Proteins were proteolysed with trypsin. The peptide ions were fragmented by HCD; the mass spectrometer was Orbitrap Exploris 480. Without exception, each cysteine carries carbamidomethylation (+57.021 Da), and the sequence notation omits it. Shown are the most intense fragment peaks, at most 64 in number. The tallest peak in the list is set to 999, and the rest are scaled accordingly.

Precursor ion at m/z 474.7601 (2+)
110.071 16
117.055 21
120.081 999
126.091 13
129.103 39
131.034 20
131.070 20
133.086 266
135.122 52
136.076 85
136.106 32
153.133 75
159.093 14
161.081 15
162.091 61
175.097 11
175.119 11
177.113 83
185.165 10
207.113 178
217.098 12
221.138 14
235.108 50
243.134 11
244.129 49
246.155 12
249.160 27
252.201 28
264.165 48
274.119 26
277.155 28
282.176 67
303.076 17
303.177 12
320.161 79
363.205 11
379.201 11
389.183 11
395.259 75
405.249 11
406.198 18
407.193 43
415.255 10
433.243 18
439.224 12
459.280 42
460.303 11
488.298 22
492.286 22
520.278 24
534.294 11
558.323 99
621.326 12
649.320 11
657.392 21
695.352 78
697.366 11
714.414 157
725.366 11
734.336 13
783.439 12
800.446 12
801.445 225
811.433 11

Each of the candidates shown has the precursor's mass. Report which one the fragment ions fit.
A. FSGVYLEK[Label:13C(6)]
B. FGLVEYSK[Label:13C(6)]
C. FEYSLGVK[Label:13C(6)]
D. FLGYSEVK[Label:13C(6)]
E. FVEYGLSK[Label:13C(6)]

Candidate A, FSGVYLEK[Label:13C(6)].

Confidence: very high, 99%
Explained peaks:
m/z 153.133: y1
m/z 282.176: y2
m/z 395.259: y3
m/z 558.323: y4
m/z 657.392: y5
m/z 714.414: y6
m/z 801.445: y7
m/z 235.108: b2
m/z 135.122: y1-H2O
m/z 136.106: y1-NH3
m/z 264.165: y2-H2O
m/z 783.439: y7-H2O
m/z 217.098: b2-H2O
m/z 274.119: b3-H2O
m/z 207.113: a2
m/z 243.134: int LE
m/z 244.129: int SGV
m/z 249.160: int YL-CO
m/z 277.155: int YL
m/z 320.161: int GVY
m/z 406.198: int YLE
m/z 407.193: int SGVY
m/z 433.243: int GVYL
m/z 120.081: imm(F)
m/z 136.076: imm(Y)